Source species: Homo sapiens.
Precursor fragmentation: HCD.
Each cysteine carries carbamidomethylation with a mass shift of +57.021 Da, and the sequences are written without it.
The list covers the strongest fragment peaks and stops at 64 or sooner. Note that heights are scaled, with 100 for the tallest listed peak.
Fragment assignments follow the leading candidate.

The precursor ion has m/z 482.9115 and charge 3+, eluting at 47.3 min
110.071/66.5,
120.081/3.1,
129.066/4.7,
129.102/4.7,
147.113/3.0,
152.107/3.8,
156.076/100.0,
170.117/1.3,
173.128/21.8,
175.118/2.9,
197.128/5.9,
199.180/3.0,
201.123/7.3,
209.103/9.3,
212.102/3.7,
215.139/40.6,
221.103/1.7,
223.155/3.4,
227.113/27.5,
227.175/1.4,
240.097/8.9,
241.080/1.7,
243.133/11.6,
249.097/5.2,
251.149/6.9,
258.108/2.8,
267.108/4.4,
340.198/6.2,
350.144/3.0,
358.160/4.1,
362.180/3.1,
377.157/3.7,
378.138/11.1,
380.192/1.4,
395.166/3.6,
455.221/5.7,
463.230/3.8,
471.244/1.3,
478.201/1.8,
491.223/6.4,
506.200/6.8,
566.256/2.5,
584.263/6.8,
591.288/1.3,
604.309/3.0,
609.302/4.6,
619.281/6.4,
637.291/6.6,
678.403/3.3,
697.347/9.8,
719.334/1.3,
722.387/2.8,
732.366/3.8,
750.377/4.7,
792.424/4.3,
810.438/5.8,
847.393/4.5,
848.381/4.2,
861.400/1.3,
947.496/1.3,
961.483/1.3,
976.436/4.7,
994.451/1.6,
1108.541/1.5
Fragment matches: y1 at 156.076, y2 at 227.113, y3 at 340.198, y4 at 455.221, y5 at 584.263, y6 at 697.347, y7 at 810.438, y8 at 947.496, b2 at 243.133, b5 at 637.291, b6 at 750.377, y2-H2O at 209.103, y5-H2O at 566.256, y7-H2O at 792.424, b5-H2O at 619.281, b6-H2O at 732.366, a2 at 215.139, a5 at 609.302, internal LL-CO at 199.180, internal HL-CO at 223.155, internal LL at 227.175, internal EQ-H2O at 240.097, internal EH-H2O at 249.097, internal HL at 251.149, internal EQ at 258.108, internal EH at 267.108, internal LED at 358.160, internal EHL-H2O at 362.180, internal QEH-H2O at 377.157, internal EHL at 380.192, internal QEH at 395.166, internal LLED at 471.244, immonium H at 110.071
Leading candidate: LEQEHLLEDIAH (0.99)
PTMs: none | Chemical formula: C63H99N17O22 | Matched intensity: 74% | Cleavages seen: 9 of 11 | Residues the ladder does not order: L1-E2, Q3-E4